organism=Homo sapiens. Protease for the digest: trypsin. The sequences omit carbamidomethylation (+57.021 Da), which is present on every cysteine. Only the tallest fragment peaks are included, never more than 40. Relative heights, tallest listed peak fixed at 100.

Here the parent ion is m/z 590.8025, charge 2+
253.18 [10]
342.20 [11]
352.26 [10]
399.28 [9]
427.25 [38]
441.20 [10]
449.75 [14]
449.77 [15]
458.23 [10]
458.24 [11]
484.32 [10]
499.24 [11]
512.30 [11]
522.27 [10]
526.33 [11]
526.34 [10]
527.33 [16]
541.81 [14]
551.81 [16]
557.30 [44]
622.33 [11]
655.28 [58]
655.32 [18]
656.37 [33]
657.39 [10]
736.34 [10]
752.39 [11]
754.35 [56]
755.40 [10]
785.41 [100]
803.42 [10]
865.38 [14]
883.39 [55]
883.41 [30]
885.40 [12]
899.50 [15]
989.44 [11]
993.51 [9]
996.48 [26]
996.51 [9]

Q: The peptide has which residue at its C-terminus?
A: K (lysine).

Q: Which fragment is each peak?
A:
* 655.28 = y6
* 754.35 = y7 +V
* 883.39 = y8 +E
* 996.48 = y9 +L
* 427.25 = b4
* 526.33 = b5 +V
* 458.24 = y5-H3PO4
* 557.30 = y6-H3PO4
* 656.37 = y7-H3PO4
* 736.34 = y7-H2O
* 785.41 = y8-H3PO4
* 865.38 = y8-H2O
* 449.75 = y9-H3PO4 2+
* 541.81 = precursor-H3PO4 2+
* 342.20 = internal LEV

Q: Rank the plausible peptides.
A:
* ALLEVVQS[Phospho]GGK (99%)